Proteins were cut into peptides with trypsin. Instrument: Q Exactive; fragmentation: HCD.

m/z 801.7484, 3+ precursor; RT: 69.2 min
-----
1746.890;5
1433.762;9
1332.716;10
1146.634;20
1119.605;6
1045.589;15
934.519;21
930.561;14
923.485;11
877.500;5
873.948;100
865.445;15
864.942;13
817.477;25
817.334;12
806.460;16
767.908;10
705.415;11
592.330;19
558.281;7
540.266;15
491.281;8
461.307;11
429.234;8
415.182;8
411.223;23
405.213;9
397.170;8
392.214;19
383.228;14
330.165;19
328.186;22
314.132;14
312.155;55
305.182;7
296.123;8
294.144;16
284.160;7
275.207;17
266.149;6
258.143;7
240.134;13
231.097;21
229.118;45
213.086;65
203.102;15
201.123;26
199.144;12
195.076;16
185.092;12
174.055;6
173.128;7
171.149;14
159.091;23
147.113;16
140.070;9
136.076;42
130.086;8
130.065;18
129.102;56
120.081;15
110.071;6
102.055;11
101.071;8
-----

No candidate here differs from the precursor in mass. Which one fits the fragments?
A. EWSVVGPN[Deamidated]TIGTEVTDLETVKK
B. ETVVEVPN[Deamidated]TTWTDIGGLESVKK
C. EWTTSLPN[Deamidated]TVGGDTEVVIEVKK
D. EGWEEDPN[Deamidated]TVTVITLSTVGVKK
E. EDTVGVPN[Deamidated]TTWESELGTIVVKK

Option: B; peptide: ETVVEVPN[Deamidated]TTWTDIGGLESVKK. For the b and y ions, the match counts are 2 for A, 17 for B, 2 for C, 2 for D and 2 for E.

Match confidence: 98%
Assigned peaks:
- 873.948: y16(2+)
- 213.086: b2-18
- 129.102: y1-18
- 312.155: b3-18
- 229.118: internal VE
- 201.123: internal TV
- 817.477: y8
- 159.091: immonium W
- 411.223: b4-18
- 328.186: internal VVE
- 231.097: b2
- 1146.634: y11
- 330.165: b3
- 275.207: y2
- 147.113: y1
- 203.102: a2
- 865.445: y16-18(2+) 13C
- 540.266: b5-18
- 1045.589: y10
- 314.132: internal PN[Deamidated]T
- 930.561: y9
- 171.149: internal VV-28
- 864.942: y16-18(2+)
- 199.144: internal VV
- 102.055: a1
- 923.485: y17(2+)
- 461.307: y4
- 1332.716: y12
- 767.908: y14(2+)
- 1433.762: y13
- 296.123: internal PN[Deamidated]T-18
- 429.234: b4
- 130.086: y1-17
- 415.182: internal PN[Deamidated]TT
- 173.128: internal TV-28
- 558.281: b5
- 1746.890: y16